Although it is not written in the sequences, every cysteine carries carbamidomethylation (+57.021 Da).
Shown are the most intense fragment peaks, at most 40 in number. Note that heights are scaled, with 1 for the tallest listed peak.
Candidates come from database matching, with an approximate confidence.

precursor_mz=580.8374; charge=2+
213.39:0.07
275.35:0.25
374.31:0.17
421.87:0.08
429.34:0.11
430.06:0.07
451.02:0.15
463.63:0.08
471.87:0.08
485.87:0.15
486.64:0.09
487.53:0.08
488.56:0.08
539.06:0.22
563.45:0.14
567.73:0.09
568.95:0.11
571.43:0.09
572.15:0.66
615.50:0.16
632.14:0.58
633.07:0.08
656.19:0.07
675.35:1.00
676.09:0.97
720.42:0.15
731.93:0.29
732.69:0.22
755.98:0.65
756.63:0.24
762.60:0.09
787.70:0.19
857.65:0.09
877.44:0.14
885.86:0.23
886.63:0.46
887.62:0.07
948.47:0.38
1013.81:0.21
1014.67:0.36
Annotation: 275.35 = y2+ +KQ, 374.31 = y3+ +V, 615.50 = y6+ +GAI, 762.60 = y7+ +F, 877.44 = y8+ +D, 948.47 = y9+ +A, 213.39 = b2+ +VL, 787.70 = b8+, 886.63 = b9+ +V, 1014.67 = b10+ +K, 656.19 = b7-H2O+, 572.15 = precursor-H2O++, 887.62 = b9+ isotope
Plausible peptides:
* VLADFGAIVKQ (99%)
PTMs: none | Molecular formula: C54H89N13O15 | Backbone bonds with an ion: 7 of 10 | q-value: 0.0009 | Protein match: Glycine--tRNA ligase beta subunit (glyS, B1XK79) | Protein positions: 703-713 | Order taken from the database: V1-L2, G6-I8

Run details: The study's record names Synechococcus sp. and Picosynechococcus sp. PCC 7002. Conditions of this sample: strain: PCC 7002; material: cells; medium: A+ medium, 37 °C, continuous light; treatment: biotin-phenol 2.5 mM 30 min then H2O2 10 mM 1 min (APEX2 labelling); extract: streptavidin enrichment of biotinylated proteins, on-bead trypsin digest. Enzymatic digestion was performed using trypsin. Instrument | Q Exactive HF-X. The fragment scans are low resolution (about ±0.5 m/z).